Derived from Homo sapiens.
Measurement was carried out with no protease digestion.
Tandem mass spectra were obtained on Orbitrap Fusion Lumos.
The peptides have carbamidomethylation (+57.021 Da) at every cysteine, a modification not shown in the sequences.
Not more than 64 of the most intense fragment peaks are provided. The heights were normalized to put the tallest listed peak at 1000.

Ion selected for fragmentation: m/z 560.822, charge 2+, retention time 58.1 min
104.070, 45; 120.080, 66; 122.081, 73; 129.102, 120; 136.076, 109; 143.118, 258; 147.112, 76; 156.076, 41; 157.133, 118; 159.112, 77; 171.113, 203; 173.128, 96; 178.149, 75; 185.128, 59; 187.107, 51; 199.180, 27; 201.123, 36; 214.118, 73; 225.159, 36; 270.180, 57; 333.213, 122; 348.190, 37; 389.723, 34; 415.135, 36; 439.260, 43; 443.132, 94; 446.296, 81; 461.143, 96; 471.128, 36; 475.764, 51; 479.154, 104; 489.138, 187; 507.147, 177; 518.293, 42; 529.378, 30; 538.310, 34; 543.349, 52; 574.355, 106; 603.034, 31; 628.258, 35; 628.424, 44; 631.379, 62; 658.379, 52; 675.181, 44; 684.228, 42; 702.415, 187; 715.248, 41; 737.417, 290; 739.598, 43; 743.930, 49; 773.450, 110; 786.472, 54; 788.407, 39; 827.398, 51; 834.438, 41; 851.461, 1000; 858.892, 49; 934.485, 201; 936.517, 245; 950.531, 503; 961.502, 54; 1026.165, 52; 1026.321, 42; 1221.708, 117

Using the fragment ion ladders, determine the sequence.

For the precursor at m/z 560.822 in charge state 2+, the neutral mass is 1119.629 Da.

y-ion series, C-terminus onward, starting at 19.018 (water plus a proton):
y1 147.112: +128.094 = K
y3 333.213: +186.101 = possibly S + V
y4 446.296: +113.083 = L/I
y5 574.355: +128.059 = Q
y6 737.417: +163.062 = Y
y7 851.461: +114.044 = N
y8 950.531: +99.070 = V
Remainder from the last y ion to MH+: 170.11 = possibly A + V, or G + L/I

b series, N-terminal end first, starting from the mass of a proton (1.007):
b2 171.113: +170.106 = possibly A + V, or G + L/I
b3 270.180: +99.067 = V

Combined: [170.106]VNYQL[186.101]K. These steps give only the mass of each gap. Leu and Ile weigh the same, so both are written L.

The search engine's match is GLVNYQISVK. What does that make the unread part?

170.106 = GL (calculated 170.106)
186.101 = SV (calculated 186.100)
The peptide's calculated mass is 1119.629 Da.

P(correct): 99%
Peak identities:
- 147.11: y1
- 333.21: y3
- 446.30: y4
- 574.36: y5
- 737.42: y6
- 851.46: y7
- 950.53: y8
- 475.76: y8^2
- 171.11: b2
- 270.18: b3
- 129.10: y1-18
- 834.44: y7-17
- 143.12: a2
- 159.11: internal-SV-28
- 173.13: internal-IS-28
- 187.11: internal-SV
- 201.12: internal-IS
- 214.12: internal-VN
- 136.08: immonium Y